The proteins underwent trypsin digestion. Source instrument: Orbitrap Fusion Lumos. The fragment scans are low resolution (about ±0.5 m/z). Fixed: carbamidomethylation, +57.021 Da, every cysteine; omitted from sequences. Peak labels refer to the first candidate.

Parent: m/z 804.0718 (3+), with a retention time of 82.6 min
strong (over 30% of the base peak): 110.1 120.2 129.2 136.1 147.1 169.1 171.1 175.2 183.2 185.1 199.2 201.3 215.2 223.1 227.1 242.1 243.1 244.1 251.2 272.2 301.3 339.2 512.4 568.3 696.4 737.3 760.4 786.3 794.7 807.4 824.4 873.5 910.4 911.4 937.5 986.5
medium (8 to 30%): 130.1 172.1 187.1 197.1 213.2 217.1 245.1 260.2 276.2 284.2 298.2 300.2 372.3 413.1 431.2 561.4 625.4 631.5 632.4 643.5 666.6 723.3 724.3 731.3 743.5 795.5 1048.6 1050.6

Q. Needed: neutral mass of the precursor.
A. 2409.194 Da; that is (m/z − 1.00728) times 3.

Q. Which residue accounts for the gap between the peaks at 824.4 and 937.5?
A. The interval measures 113.1 and matches leucine or isoleucine (L/I), residue mass 113.1.

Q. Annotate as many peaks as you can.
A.
mz,ion
147.1,y1
183.2,y3++
512.4,y4
625.4,y5
696.4,y6
824.4,y7
937.5,y8
1050.6,y9
251.2,b2
227.1,b4++
568.3,b5
731.3,b6
631.5,b11++
737.3,b13++
223.1,a2
110.1,H immonium
136.1,Y immonium

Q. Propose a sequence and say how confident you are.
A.
1. HITTDYKDETGVLLQALM[+15.9949]AM[+15.9949]K [very strong]

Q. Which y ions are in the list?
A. y1, y3, y4, y5, y6, y7, y8 and y9.

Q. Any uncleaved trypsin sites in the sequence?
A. Yes; the enzyme missed 1, after K7.

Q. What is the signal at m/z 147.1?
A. At m/z 147.1 the ion is y1, which denotes the last residue (K), charge 1+.

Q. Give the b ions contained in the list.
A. b2, b4, b5, b6, b11 and b13.